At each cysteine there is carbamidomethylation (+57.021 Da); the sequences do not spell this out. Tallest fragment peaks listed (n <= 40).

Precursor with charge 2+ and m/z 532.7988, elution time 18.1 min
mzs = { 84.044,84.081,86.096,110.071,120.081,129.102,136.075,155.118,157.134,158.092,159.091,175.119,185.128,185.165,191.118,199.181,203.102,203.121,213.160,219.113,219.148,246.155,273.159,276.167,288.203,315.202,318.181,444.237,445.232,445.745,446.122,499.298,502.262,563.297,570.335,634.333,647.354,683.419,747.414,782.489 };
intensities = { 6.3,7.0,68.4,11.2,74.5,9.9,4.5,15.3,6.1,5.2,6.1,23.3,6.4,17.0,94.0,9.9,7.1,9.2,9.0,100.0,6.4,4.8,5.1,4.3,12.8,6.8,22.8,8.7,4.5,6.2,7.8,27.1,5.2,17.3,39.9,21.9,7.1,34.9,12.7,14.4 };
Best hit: AFVLAGM(ox)LAR
Est. probability: 98%
PTMs: oxidation on M7; Formula: C48H81N13O12S; Mass error: -1.7 ppm; Backbone bonds with an ion: 6 of 9; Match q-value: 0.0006; Precursor neutral mass: 1063.583 Da; Stretches of unproven order: A1-F2, G6-L8
Interpreted peaks: 86.096 [imm L/I], 120.081 [imm F], 157.134 [internal LA-CO], 158.092 [y1-NH3], 175.119 [y1], 185.128 [internal LA], 185.165 [internal VL-CO], 191.118 [a2], 213.160 [internal VL], 219.113 [b2], 246.155 [y2], 318.181 [b3], 499.298 [y5-CH4SO], 563.297 [y5], 570.335 [y6-CH4SO], 634.333 [y6], 683.419 [y7-CH4SO], 747.414 [y7], 782.489 [y8-CH4SO]

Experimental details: The digestion used trypsin. For these measurements the instrument was Q Exactive and fragmentation was done by HCD.